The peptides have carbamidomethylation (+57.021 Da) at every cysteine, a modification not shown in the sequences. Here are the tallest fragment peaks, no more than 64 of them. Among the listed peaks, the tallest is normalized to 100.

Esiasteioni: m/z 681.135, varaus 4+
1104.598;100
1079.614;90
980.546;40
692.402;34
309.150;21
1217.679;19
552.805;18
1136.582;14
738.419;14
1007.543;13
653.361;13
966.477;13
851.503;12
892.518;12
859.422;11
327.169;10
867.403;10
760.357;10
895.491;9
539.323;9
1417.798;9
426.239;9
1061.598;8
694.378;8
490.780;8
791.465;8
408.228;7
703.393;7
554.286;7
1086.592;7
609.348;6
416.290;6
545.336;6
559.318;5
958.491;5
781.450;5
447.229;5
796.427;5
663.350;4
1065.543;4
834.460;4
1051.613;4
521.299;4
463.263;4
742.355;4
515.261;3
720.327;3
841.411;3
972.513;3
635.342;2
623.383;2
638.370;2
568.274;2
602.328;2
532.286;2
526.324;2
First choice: LANKPVDIEVPQTVLPDTVFEAVVK
Estimated confidence: 99%
Monoisotopic mass: 2720.5000 Da
Share of listed intensity explained: 73%
Backbone bonds with an ion: 15 of 24
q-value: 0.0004
Source protein: Cytochrome f (petA, P56771)
Taxon: Arabidopsis thaliana
Peptide ends: one end was not made by the enzyme
Order taken from the database: L1-V6, P11-Q12, A22-K25
Peak assignments:
1104.598;100 y(10)
1079.614;90 b(10)
980.546;40 b(9)
692.402;34 y(6)
309.150;21 ?
1217.679;19 y(11)
552.805;18 y(10)++
1136.582;14 ?
738.419;14 b(7)
1007.543;13 y(9)
653.361;13 ?
966.477;13 ?
851.503;12 b(8)
892.518;12 y(8)
859.422;11 ?
327.169;10 int(PQT)
867.403;10 ?
760.357;10 ?
895.491;9 ?
539.323;9 int(PQTVL)
1417.798;9 y(13)
426.239;9 int(VPQT)
1061.598;8 b(10)-H2O
694.378;8 b(13)-H2O++
490.780;8 b(9)++
791.465;8 y(7)
408.228;7 ?
703.393;7 b(13)++
554.286;7 int(PVDIE)
1086.592;7 y(10)-H2O
609.348;6 y(11)++
416.290;6 y(4)
545.336;6 y(5)
559.318;5 ?
958.491;5 ?
781.450;5 ?
447.229;5 int(VFEA)
796.427;5 ?
663.350;4 ?
1065.543;4 ?
834.460;4 ?
1051.613;4 a(10)
521.299;4 ?
463.263;4 ?
742.355;4 ?
515.261;3 ?
720.327;3 ?
841.411;3 ?
972.513;3 ?
635.342;2 ?
623.383;2 b(6)
638.370;2 ?
568.274;2 ?
602.328;2 ?
532.286;2 ?
526.324;2 ?

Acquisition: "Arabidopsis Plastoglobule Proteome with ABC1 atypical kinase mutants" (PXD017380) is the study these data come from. Source species: Arabidopsis thaliana. Experimental condition: strain: Col-0; time: 2.5 weeks growth; medium: soil, 16 hour photoperiod. The proteins had been digested by trypsin. MS instrument: Q Exactive.